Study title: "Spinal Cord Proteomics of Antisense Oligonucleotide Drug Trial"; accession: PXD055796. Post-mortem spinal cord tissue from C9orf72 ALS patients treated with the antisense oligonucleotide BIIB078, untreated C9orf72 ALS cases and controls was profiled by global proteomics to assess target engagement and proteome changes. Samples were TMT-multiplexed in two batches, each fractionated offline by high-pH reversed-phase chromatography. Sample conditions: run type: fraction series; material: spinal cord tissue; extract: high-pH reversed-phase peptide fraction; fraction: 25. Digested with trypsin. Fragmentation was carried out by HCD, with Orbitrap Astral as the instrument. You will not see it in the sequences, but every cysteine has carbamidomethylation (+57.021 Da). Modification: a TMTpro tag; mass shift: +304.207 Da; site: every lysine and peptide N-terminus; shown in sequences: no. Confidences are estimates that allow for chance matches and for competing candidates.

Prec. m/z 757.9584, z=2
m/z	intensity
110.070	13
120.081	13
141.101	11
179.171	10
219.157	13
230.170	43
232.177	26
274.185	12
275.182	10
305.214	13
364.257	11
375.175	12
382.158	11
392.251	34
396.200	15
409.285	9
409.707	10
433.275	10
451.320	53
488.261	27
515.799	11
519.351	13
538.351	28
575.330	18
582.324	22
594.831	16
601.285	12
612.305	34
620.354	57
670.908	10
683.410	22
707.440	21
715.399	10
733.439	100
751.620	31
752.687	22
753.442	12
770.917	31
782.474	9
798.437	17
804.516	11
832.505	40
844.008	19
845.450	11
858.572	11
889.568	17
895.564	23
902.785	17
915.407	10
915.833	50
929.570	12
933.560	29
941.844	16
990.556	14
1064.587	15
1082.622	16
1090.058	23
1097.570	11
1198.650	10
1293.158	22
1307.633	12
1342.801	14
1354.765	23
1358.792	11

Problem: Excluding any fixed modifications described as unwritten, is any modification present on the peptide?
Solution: No, nothing to report.

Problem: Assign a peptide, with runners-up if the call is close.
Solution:
- SLDLVTMK (99%)

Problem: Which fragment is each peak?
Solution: y_1 at 451.320, y_3 at 683.410, y_4 at 782.474, y_5 at 895.564, b_1 at 392.251, b_3 at 620.354, b_4 at 733.439, b_5 at 832.505, b_6 at 933.560, b_7 at 1064.587, a_1 at 364.257, a_5 at 804.516, tag ion at 305.214

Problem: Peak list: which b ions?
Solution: b1, b3, b4, b5, b6 and b7.

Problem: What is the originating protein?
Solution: Septin-6 (SEPTIN6, Q14141), residues 164 to 171; number of other genes with the same peptide: 2.

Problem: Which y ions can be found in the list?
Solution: y1, y3, y4 and y5.

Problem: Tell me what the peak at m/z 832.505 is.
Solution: Assignment for m/z 832.505: b_5, i.e. the first 5 residues (SLDLV), charge 1+.